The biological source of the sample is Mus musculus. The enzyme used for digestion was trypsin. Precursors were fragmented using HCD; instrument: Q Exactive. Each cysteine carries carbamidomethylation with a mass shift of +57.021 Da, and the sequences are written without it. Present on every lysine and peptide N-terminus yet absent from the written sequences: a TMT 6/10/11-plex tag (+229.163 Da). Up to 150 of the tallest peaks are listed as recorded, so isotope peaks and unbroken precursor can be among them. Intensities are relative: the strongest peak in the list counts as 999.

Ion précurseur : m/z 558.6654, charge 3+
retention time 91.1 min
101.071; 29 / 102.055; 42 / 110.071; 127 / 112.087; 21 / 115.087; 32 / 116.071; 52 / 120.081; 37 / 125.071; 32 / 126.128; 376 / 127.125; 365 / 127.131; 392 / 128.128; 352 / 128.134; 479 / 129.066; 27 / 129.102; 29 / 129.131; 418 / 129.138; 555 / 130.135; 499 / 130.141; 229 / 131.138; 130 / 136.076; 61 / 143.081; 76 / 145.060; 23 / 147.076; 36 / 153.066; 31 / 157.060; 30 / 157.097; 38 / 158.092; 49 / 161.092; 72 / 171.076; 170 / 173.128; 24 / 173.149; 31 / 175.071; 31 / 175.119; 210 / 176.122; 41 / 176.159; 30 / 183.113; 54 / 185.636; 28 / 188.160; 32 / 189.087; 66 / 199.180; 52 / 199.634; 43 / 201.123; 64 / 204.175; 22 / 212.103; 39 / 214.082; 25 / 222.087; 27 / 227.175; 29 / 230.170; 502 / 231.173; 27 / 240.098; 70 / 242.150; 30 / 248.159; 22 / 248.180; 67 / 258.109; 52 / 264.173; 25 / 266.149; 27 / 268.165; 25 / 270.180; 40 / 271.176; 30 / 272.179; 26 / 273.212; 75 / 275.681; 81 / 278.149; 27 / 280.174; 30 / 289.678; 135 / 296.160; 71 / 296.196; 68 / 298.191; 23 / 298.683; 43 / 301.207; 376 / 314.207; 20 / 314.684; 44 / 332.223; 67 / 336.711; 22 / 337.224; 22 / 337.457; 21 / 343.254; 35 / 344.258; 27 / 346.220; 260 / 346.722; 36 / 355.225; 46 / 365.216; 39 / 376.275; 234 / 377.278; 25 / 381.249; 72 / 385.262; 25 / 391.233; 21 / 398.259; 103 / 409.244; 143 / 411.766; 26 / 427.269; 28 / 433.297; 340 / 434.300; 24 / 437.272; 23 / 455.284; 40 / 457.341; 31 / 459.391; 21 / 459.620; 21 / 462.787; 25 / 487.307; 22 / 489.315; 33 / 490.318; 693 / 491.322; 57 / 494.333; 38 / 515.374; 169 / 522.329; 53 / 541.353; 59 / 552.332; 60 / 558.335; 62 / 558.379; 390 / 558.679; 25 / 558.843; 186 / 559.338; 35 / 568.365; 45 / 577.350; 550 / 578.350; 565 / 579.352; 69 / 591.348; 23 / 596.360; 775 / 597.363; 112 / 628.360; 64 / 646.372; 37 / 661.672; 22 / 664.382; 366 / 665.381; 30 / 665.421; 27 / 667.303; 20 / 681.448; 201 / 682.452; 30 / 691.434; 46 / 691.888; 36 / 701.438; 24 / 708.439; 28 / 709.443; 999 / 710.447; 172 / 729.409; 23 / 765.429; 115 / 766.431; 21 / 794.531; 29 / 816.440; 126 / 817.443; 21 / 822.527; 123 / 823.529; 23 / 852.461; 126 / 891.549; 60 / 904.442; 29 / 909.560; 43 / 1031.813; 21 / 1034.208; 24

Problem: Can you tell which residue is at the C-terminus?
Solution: K, that is, lysine.

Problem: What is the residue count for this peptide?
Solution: Peptide length = 13 residues.

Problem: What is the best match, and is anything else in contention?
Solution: APPTLLSTSSGGK
Match confidence: confident

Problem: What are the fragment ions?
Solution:
y1	376.275
y2	433.297
y3	490.318
y4	577.350
y5	664.382
y6	765.429
y7	852.461
b1	301.207
b2	398.259
b4	596.360
b5	709.443
b6	822.527
b7	909.560
y4-H2O	559.338
y4-H2O++	280.174
y5-H2O	646.372
b4-H2O	578.350
b5-H2O	691.434
b7-H2O	891.549
a1	273.212
a4	568.365
a5	681.448
a6	794.531
internal-SG	145.060
internal-SS-CO	147.076
internal-SS-H2O	157.060
internal-ST-CO	161.092
internal-ST-H2O	171.076
internal-LS-CO	173.128
internal-SS	175.071
internal-LS-H2O	183.113
internal-ST	189.087
internal-LL-CO	199.180
internal-LS	201.123
internal-LL	227.175
internal-PPT-H2O	278.149
internal-PPT	296.160
internal-LLS-H2O	296.196
internal-LLS	314.207
internal-PPTL	409.244
internal-PPTLL	522.329
whole tag	230.170
tag reporter	126.128
tag reporter	127.125
tag reporter	127.131
tag reporter	128.128
tag reporter	128.134
tag reporter	129.131
tag reporter	129.138
tag reporter	130.135
tag reporter	130.141
tag reporter	131.138
whole tag isotope	231.173
y1 isotope	377.278
y2 isotope	434.300
y3 isotope	491.322
b4-H2O isotope	579.352
b4 isotope	597.363
y5 isotope	665.381
a5 isotope	682.452
b5 isotope	710.447
y6 isotope	766.431
b6 isotope	823.529